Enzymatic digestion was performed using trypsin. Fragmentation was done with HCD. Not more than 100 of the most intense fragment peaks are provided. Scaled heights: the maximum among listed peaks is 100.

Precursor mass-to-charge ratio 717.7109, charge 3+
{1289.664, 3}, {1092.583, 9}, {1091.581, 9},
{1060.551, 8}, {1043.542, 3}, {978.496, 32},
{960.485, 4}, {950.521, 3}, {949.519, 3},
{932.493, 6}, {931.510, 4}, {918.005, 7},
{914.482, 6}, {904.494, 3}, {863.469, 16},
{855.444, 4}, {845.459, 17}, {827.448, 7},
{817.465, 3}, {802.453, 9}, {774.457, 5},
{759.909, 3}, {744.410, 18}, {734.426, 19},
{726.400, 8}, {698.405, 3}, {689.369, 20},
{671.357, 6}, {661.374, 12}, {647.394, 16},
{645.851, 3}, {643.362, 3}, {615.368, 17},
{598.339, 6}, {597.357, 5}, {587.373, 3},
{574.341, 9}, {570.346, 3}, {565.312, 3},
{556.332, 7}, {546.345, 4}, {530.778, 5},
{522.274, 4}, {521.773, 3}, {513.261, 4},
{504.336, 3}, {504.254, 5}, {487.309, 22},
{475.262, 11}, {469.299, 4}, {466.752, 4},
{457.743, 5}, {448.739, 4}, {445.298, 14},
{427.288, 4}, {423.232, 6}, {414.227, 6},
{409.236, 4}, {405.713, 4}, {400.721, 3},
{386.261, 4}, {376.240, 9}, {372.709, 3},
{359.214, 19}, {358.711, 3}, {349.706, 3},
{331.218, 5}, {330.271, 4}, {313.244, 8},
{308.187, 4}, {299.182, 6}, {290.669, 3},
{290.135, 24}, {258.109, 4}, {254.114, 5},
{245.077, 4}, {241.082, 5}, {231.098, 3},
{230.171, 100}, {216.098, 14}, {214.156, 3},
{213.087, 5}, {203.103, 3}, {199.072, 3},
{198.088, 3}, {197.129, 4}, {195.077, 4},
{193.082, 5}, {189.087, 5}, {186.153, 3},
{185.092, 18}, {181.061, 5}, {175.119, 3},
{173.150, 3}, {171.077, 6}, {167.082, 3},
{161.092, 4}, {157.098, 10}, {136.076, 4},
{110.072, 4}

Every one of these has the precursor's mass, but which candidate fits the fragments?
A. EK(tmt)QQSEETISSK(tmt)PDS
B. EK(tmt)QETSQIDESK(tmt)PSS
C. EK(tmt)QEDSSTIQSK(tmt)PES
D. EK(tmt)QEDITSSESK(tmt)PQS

B, sequence EK(tmt)QETSQIDESK(tmt)PSS.

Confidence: 98%
Peak annotations: 193.082 (y2), 230.171 (intact tag), 290.135 (y3), 299.182 (b3-18^2+), 308.187 (b3^2+), 358.711 (y5-18^2+), 372.709 (b4^2+), 414.227 (b5-18^2+), 423.232 (b5^2+), 457.743 (b6-18^2+), 466.752 (b6^2+), 469.299 (b2-18), 487.309 (b2), 521.773 (b7-18^2+), 522.274 (b7-18^2+ M+1), 530.778 (b7^2+), 556.332 (int. ESK(tmt)-18), 574.341 (int. ESK(tmt)), 587.373 (a3), 597.357 (b3-18), 598.339 (b3-17), 615.368 (b3), 647.394 (y4), 689.369 (int. DESK(tmt)), 726.400 (b4-18), 734.426 (y5), 744.410 (b4), 817.465 (a5), 827.448 (b5-18), 845.459 (b5), 863.469 (y6), 904.494 (a6), 914.482 (b6-18), 931.510 (b12^2+), 932.493 (b6), 960.485 (y7-18), 978.496 (y7), 1060.551 (b7), 1091.581 (y8), 1092.583 (y8 M+1)